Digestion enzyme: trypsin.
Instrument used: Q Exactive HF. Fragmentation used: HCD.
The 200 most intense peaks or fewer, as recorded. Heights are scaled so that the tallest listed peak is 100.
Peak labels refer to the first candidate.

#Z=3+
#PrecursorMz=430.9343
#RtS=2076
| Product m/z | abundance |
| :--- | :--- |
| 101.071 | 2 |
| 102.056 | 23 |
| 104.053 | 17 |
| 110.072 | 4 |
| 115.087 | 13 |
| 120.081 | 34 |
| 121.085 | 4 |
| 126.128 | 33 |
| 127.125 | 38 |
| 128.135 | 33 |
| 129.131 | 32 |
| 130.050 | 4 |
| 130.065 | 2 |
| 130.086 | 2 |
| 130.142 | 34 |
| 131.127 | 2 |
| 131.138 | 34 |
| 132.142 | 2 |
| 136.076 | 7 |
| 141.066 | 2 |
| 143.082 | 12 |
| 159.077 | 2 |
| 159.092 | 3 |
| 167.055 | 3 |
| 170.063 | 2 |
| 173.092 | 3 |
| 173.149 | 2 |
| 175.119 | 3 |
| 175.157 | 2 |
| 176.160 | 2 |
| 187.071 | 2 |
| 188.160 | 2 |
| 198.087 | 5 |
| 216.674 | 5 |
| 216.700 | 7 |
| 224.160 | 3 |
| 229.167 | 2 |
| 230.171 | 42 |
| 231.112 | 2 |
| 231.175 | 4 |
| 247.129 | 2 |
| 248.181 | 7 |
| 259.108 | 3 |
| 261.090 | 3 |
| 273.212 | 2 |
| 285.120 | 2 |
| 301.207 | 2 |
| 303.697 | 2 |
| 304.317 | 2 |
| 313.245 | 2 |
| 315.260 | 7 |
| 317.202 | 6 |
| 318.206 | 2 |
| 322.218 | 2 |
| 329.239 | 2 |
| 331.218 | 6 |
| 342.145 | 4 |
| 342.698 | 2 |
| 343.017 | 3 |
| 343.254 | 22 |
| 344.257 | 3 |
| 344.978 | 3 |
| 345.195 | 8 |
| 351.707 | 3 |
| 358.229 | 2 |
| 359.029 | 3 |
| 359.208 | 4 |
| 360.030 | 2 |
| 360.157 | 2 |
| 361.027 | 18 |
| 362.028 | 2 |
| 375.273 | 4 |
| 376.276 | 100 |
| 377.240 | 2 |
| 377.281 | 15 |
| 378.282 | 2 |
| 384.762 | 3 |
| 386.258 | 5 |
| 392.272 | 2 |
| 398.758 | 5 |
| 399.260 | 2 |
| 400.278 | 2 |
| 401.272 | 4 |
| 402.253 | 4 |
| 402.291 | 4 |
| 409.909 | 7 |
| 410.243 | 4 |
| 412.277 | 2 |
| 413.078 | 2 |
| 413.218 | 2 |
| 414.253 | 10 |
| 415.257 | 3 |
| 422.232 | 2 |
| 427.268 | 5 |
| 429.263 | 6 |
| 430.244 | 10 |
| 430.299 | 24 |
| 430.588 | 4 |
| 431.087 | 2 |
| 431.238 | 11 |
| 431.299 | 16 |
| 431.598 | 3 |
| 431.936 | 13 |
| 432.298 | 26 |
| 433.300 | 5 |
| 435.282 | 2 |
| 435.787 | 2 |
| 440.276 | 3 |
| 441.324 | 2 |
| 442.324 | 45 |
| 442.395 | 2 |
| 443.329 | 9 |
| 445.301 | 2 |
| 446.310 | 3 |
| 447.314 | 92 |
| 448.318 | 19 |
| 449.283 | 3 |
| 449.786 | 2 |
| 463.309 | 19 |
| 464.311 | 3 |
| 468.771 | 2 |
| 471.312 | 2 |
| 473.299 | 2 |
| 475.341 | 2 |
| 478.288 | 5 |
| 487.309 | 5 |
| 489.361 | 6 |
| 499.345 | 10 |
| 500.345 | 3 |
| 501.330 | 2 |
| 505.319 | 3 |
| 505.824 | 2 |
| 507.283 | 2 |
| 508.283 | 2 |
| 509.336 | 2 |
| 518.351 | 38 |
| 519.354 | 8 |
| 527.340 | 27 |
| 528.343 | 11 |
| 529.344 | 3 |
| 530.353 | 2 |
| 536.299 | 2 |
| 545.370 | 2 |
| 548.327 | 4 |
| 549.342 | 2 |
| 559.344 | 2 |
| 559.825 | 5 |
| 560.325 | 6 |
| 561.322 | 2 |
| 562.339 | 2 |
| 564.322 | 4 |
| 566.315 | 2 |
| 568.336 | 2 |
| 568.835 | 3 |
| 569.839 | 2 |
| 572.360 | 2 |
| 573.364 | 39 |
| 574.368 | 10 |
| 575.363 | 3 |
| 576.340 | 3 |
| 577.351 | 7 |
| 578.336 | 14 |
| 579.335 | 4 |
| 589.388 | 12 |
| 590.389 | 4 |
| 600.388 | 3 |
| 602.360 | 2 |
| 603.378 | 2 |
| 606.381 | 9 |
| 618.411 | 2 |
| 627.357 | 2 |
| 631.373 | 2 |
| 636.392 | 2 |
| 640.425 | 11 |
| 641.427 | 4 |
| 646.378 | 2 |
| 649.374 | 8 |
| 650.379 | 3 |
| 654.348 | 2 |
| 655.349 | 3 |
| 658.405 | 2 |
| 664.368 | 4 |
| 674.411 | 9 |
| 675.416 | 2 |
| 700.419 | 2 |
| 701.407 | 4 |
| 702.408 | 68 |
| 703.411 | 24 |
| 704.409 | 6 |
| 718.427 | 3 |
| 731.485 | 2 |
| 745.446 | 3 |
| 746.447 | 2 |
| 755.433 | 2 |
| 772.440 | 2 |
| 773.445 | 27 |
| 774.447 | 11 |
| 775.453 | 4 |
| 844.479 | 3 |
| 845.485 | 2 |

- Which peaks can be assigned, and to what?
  [(376.276, "y1"), (447.314, "y2"), (224.160, "y2(2+)"), (518.351, "y3"), (589.388, "y4"), (718.427, "y5"), (343.254, "b1"), (442.324, "b2"), (573.364, "b3"), (702.408, "b4"), (773.445, "b5"), (844.479, "b6"), (572.360, "y4-17"), (700.419, "y5-18"), (701.407, "y5-17"), (755.433, "b5-18"), (315.260, "a1"), (545.370, "a3"), (674.411, "a4"), (745.446, "a5"), (115.087, "int. AA-28"), (143.082, "int. AA"), (261.090, "int. ME"), (360.157, "int. VME"), (102.056, "Imm-E"), (104.053, "Imm-M"), (230.171, "intact tag"), (126.128, "reporter"), (127.125, "reporter"), (128.135, "reporter"), (129.131, "reporter"), (130.142, "reporter"), (131.138, "reporter"), (132.142, "reporter isotope"), (231.175, "intact tag isotope"), (344.257, "b1 isotope"), (377.281, "y1 isotope"), (378.282, "y1 2nd isotope"), (443.329, "b2 isotope"), (448.318, "y2 isotope"), (519.354, "y3 isotope"), (574.368, "b3 isotope"), (590.389, "y4 isotope"), (675.416, "a4 isotope"), (703.411, "b4 isotope"), (704.409, "b4 2nd isotope"), (746.447, "a5 isotope"), (774.447, "b5 isotope"), (775.453, "b5 2nd isotope"), (845.485, "b6 isotope")]

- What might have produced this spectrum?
  #1 [TMT6plex]-IVMEAAAK[TMT6plex]: 99%

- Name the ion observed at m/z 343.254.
  The peak at m/z 343.254 is assigned to b1, which represents the first residue (I), charge 1+.

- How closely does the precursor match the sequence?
  The mass error is +2.2 ppm, as the calculated m/z is 430.9334.

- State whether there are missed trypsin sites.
  Zero.

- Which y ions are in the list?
  y1, y2, y3, y4 and y5.